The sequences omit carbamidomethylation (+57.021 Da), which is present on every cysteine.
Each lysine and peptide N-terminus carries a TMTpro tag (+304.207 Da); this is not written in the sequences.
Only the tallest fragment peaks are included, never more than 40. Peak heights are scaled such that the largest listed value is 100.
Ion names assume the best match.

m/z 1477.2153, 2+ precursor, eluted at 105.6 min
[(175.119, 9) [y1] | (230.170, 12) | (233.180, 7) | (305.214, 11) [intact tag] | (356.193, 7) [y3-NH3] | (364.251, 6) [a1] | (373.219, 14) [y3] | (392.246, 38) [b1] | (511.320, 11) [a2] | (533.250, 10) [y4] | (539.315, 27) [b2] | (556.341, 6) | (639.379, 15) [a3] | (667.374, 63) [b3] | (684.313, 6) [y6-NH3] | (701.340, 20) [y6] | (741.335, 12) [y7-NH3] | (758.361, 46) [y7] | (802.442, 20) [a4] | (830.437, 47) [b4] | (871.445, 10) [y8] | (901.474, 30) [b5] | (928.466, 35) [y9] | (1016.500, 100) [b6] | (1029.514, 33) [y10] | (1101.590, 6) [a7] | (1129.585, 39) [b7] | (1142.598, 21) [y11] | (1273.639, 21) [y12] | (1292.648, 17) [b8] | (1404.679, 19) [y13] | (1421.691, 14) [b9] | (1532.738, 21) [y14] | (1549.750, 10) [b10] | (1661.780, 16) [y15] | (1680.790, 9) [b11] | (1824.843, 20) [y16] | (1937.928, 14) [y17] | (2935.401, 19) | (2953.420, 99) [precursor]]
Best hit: SFQYADIYEQMMLTGLGPACPTR
Match probability: 0.99
Modifications: only the fixed ones; Molecular formula: C124[13C]7H202N30[15N]2O39S3; Precursor error: +0.5 ppm; Explained intensity: 95%; Bond coverage: 20 of 22; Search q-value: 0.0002; Measured neutral mass: 2952.416 Da

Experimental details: Derived from Rattus norvegicus. Sample conditions: material: hippocampus; time: young adult (8 weeks old at start); tmt mix: ethanol gavage and water gavage rats; fraction: 9. Peptides were produced with trypsin as the protease. The mass spectrometer used for acquisition was Q Exactive HF.